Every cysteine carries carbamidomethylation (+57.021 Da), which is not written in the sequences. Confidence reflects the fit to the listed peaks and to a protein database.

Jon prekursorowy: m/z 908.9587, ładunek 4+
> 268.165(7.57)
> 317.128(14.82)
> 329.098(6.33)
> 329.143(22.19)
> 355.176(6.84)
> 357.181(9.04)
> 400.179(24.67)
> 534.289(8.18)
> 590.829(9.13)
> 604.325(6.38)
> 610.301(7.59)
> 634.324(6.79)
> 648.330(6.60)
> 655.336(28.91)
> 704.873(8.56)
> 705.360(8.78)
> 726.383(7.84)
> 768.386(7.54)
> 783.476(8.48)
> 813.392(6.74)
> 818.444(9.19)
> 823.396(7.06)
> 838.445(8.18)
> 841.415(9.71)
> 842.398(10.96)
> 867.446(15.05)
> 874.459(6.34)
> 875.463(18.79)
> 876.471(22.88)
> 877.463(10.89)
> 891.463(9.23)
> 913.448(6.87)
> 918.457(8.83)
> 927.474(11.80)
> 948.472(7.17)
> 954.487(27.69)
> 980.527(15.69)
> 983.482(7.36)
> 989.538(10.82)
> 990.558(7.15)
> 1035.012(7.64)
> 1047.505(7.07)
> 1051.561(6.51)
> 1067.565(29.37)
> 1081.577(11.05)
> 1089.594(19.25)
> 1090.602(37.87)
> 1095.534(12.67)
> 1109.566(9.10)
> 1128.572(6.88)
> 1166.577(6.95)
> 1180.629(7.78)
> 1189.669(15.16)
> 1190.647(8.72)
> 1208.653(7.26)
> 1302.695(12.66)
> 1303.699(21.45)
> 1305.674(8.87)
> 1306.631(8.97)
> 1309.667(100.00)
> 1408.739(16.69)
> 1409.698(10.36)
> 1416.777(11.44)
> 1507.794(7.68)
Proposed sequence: APWAGTAWLILAGDAASQQGCVVPMTAANHEALVR (confidence 90%)
Modifications: only the fixed ones; Molecular formula: C160H250N46O47S2; Theoretical neutral mass: 3631.8028 Da; Precursor mass error: +0.8 ppm; Share of listed intensity explained: 35%; Organism: Cupriavidus metallidurans; Stretches of unproven order: A1-W3, A4-L9, L11-C21, P24-M25, N29-R35
Fragment annotation: int(GCV) (317.128), b3 (355.176), y12^2 (655.336), y13^2 (704.873), b8-H2O (823.396), y7 (838.445), y17-NH3^2 (918.457), b9 (954.487), y9 (980.527), b10 (1067.565), y10 (1081.577), y12 (1309.667), y13 (1408.739), y14 (1507.794)

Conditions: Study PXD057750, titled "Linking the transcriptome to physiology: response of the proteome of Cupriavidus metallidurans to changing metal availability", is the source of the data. The sample was obtained from Cupriavidus metallidurans CH34. Sample details: medium: Tris-buffered mineral salt medium with sodium gluconate. Digestion was done with trypsin. For these measurements the instrument was Orbitrap Exploris 480 and fragmentation was done by HCD.